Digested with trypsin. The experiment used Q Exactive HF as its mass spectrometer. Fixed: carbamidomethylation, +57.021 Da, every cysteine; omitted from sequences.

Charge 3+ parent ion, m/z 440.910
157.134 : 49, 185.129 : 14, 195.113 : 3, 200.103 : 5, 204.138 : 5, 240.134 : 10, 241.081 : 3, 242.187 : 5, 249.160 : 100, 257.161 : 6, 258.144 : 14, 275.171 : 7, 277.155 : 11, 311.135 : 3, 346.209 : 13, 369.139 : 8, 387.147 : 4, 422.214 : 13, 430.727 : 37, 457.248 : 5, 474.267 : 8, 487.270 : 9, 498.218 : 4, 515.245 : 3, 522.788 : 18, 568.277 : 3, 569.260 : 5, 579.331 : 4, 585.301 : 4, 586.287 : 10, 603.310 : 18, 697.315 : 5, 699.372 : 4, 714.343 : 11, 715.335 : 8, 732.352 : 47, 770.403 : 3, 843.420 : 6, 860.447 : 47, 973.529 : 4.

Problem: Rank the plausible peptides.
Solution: YIAIKEEQAQK (very high)

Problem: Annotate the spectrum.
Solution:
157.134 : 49 internal IA-CO, 185.129 : 14 internal IA, 195.113 : 3 unknown, 200.103 : 5 internal QA, 204.138 : 5 unknown, 240.134 : 10 unknown, 241.081 : 3 unknown, 242.187 : 5 internal IK, 249.160 : 100 a2, 257.161 : 6 y2-H2O, 258.144 : 14 y2-NH3, 275.171 : 7 y2, 277.155 : 11 b2, 311.135 : 3 unknown, 346.209 : 13 y3, 369.139 : 8 unknown, 387.147 : 4 unknown, 422.214 : 13 y7-NH3^2, 430.727 : 37 y7^2, 457.248 : 5 unknown, 474.267 : 8 y4, 487.270 : 9 y8^2, 498.218 : 4 unknown, 515.245 : 3 internal KEEQ, 522.788 : 18 y9^2, 568.277 : 3 unknown, 569.260 : 5 unknown, 579.331 : 4 y10^2, 585.301 : 4 y5-H2O, 586.287 : 10 y5-NH3, 603.310 : 18 y5, 697.315 : 5 unknown, 699.372 : 4 unknown, 714.343 : 11 y6-H2O, 715.335 : 8 unknown, 732.352 : 47 y6, 770.403 : 3 unknown, 843.420 : 6 y7-NH3, 860.447 : 47 y7, 973.529 : 4 y8.

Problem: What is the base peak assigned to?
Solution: The m/z 249.160 peak is a2, meaning the first 2 residues (YI), charge 1+, minus CO.

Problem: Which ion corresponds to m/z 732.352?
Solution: m/z 732.352 is identified as y6, representing the last 6 residues (EEQAQK), charge 1+.

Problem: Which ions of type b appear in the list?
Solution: b2.

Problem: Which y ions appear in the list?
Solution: y2, y3, y4, y5, y6, y7, y8, y9 and y10.